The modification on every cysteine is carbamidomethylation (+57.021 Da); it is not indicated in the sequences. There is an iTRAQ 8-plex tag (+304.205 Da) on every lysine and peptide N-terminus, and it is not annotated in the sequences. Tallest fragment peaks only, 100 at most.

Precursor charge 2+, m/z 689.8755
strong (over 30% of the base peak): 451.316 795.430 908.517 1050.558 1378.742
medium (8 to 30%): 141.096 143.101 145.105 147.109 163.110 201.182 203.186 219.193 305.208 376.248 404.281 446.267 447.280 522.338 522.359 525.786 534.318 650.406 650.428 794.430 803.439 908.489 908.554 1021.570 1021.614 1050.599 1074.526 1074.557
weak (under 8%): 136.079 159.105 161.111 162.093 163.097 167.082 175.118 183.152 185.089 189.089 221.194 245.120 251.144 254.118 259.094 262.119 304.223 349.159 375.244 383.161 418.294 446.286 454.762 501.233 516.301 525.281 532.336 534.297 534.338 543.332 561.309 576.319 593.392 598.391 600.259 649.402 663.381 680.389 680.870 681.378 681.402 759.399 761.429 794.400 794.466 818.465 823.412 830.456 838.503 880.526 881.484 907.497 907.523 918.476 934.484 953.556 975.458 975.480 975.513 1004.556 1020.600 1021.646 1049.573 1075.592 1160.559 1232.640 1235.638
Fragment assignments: y1 at 175.118 | y4 at 446.267 | y5 at 561.309 | y7 at 803.439 | y9 at 975.480 | b1 at 404.281 | b3 at 576.319 | b5 at 818.465 | y2-NH3 at 245.120 | prec-H2O²⁺ at 680.870 | prec-NH3²⁺ at 681.378
Shortlist:
1) VGDLEDAISR: 90%
Modified residues: only the fixed ones | Elemental formula: C51[13C]7H99N16[15N]O21 | Theoretical neutral mass: 1377.7407 Da | Intensity explained: 8% | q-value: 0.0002 | Organism: Arachis hypogaea | Neutral mass: 1377.736 Da | Order not fixed by the main ion series: G2-D3, L4-E5, A7-S9

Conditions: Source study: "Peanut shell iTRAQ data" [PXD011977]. Species of origin: Arachis hypogaea. The sample: run type: fraction series; material: shell; extract: high-pH reversed-phase peptide fraction; itraq channels: mixed treatment conditions. Protein cleavage by trypsin. Spectra were acquired on TripleTOF 5600.